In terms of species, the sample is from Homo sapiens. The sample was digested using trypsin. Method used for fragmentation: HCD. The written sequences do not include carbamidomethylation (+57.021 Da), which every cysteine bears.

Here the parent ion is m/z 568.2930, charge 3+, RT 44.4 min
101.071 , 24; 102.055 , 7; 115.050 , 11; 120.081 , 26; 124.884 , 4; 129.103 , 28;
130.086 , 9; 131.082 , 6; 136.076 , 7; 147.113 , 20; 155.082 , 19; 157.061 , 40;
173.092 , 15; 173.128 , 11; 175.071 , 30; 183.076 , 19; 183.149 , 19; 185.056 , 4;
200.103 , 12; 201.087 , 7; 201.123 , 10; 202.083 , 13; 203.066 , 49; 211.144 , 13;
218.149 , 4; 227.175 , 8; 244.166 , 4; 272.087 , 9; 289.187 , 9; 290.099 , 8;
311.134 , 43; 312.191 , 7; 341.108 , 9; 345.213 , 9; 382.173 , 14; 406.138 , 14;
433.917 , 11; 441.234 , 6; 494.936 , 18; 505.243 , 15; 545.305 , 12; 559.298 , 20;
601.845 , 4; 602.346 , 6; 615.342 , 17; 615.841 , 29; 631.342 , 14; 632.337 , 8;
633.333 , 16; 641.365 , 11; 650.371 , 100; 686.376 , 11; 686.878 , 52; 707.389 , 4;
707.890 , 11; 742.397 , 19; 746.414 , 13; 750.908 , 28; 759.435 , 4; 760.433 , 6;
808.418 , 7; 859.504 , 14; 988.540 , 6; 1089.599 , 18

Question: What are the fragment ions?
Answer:
immonium E 102.055
y1-H2O 129.103
y1-NH3 130.086
y1 147.113
a2 175.071
b2-H2O 185.056
b2 203.066
b3-H2O 272.087
b3 290.099
int. PLT 312.191
y3 345.213
int. PLTE 441.234
y4 505.243
y9 2+ 545.305
y10 2+ 601.845
y5 633.333
y11-H2O 2+ 641.365
y11 2+ 650.371
y12 2+ 707.389
y13-NH3 2+ 742.397
y6 746.414
y13 2+ 750.908
y14 2+ 808.418
y7 859.504
y8 988.540
y9 1089.599

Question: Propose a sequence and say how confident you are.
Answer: SDSNPLTEILKCPTK (near certain)